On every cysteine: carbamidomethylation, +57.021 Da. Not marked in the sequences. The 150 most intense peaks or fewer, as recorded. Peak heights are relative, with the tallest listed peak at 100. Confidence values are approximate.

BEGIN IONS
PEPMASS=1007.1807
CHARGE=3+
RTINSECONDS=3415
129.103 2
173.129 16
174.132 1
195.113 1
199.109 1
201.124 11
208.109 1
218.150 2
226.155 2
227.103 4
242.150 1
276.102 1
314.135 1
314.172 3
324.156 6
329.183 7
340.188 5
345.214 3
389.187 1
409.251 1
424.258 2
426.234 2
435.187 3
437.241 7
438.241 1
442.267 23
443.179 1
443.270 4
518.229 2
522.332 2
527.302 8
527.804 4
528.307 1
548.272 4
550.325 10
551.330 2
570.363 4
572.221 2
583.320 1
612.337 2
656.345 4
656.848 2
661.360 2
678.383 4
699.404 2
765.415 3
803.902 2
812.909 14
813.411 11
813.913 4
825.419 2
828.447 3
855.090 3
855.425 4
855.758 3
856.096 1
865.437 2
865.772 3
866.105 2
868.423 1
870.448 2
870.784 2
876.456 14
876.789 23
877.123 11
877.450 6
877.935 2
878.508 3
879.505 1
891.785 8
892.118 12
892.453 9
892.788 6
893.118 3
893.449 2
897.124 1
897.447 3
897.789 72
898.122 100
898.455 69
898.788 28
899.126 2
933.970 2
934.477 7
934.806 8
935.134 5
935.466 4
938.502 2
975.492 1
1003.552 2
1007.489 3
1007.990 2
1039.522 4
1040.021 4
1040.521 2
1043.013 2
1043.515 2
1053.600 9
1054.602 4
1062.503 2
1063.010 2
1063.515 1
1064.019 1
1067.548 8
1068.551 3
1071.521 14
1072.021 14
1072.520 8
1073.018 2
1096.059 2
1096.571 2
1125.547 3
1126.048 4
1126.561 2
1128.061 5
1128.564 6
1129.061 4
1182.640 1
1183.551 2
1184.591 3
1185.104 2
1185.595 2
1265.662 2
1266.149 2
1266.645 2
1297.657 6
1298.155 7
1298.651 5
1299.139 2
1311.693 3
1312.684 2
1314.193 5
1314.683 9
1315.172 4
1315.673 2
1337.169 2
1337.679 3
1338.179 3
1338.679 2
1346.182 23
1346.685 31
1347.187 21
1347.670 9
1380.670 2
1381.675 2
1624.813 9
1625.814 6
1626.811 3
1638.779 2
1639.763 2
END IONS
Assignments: 129.103 (y1-H2O), 173.129 (a2), 174.132 (a2 isotope), 195.113 (int PP), 199.109 (int PT), 201.124 (b2), 226.155 (int PK), 227.103 (int PE), 242.150 (int LQ), 276.102 (int GAM(ox)), 314.135 (int PTD), 324.156 (int PPE), 329.183 (b3), 340.188 (int PEL), 345.214 (y3), 389.187 (int IGAM(ox)), 424.258 (y4-H2O), 426.234 (b4), 437.241 (int PPEL), 438.241 (int PPEL isotope), 442.267 (y4), 443.179 (int EPTD), 443.270 (y4 isotope), 527.302 (y9²⁺), 527.804 (y9²⁺ isotope), 528.307 (y9²⁺ 2nd isotope), 550.325 (int PPELI), 551.330 (int PPELI isotope), 570.363 (y5), 572.221 (int PTDEE), 612.337 (int PKEEK), 656.345 (y11²⁺), 656.848 (y11²⁺ isotope), 699.404 (y6), 765.415 (b7), 803.902 (y14-H2O²⁺), 812.909 (y14²⁺), 813.411 (y14²⁺ isotope), 813.913 (y14²⁺ 2nd isotope), 828.447 (y7), 868.423 (y15-H2O²⁺), 878.508 (b8), 879.505 (b8 isotope), 897.789 (y24³⁺), 898.122 (y24³⁺ isotope), 898.455 (y24³⁺ 2nd isotope), 898.788 (y24³⁺ 3rd isotope), 933.970 (y16²⁺), 1039.522 (y19-CH4SO²⁺), 1040.021 (y19-CH4SO²⁺ isotope), 1040.521 (y19-CH4SO²⁺ 2nd isotope), 1043.013 (y18²⁺), 1043.515 (y18²⁺ isotope), 1053.600 (y9), 1054.602 (y9 isotope), 1071.521 (y19²⁺), 1072.021 (y19²⁺ isotope), 1072.520 (y19²⁺ 2nd isotope), 1073.018 (y19²⁺ 3rd isotope), 1096.059 (y20-CH4SO²⁺), 1128.061 (y20²⁺), 1128.564 (y20²⁺ isotope), 1129.061 (y20²⁺ 2nd isotope), 1182.640 (y10), 1265.662 (y23-CH4SO²⁺), 1297.657 (y23²⁺), 1298.155 (y23²⁺ isotope), 1298.651 (y23²⁺ 2nd isotope), 1311.693 (y11), 1337.169 (y24-H2O²⁺), 1337.679 (y24-H2O²⁺ isotope), 1338.179 (y24-H2O²⁺ 2nd isotope), 1338.679 (y24-H2O²⁺ 3rd isotope), 1346.182 (y24²⁺), 1346.685 (y24²⁺ isotope), 1347.187 (y24²⁺ 2nd isotope), 1624.813 (y14), 1625.814 (y14 isotope), 1626.811 (y14 2nd isotope)
Candidates: {"SLQPPELIGAM(ox)LEPTDEEPKEEKPPTK": 0.99}
Modifications: oxidation on M11
Theoretical neutral mass: 3018.5107 Da
Precursor mass error: +3.2 ppm
Protein: X antigen family member 2 (XAGE2, Q96GT9)
Residues: 16-42
Taxon: Homo sapiens
Neutral mass: 3018.520 Da

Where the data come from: The sample was obtained from Homo sapiens. Peptides were generated by digestion with trypsin. Frag. method: HCD.